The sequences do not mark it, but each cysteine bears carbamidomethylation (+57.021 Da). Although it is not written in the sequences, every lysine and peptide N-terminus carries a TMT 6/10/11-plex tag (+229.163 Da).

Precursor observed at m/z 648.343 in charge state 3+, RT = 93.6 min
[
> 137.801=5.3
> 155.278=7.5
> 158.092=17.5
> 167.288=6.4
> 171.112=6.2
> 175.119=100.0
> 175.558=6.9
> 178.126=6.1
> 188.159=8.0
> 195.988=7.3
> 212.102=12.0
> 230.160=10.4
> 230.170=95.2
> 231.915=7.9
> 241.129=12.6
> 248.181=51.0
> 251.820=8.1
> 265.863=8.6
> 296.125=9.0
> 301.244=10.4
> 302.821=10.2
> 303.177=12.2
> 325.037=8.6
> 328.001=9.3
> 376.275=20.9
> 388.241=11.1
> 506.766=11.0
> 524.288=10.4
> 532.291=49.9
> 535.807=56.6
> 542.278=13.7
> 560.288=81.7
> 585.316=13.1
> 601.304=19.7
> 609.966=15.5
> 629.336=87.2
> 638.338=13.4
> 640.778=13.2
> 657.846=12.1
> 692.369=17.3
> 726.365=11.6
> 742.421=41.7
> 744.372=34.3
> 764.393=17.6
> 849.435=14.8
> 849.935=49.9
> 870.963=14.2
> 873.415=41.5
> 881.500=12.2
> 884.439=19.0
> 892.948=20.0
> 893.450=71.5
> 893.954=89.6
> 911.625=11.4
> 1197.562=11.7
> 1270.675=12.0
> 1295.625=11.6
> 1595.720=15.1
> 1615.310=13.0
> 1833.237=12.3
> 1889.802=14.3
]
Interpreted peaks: 175.119: y1, 230.170: cleaved tag, 629.336: y6, 560.288: b4, 535.807: y10++, 532.291: a4, 742.421: y7, 873.415: b7, 744.372: b6, 601.304: b10++, 764.393: y15++, 158.092: y1-NH3, 692.369: y13++, 849.435: b15++, 542.278: b4-H2O, 881.500: y8-NH3, 303.177: y3, 657.846: b11++, 726.365: b6-H2O, 388.241: a2
Putative peptide: GEGSPSEATRLPTQGAR
Probability: 99%
Matched intensity: 53% | Bonds covered: 9 of 16 | Precursor neutral mass: 1942.007 Da | Order not shown by the fragments: G1-E2, G3-S4, P5-S6, A8-R10, P12-Q14

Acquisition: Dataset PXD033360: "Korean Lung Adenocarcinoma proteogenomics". This one is from Homo sapiens. Sample conditions: material: lung tissue; clinical group: never-smoker lung adenocarcinoma without EGFR or ALK alteration; extract: tryptic peptides, high-pH reversed-phase fraction, global proteome; fraction: 17. Digestion enzyme: trypsin. MS/MS on Q Exactive, fragmentation by HCD.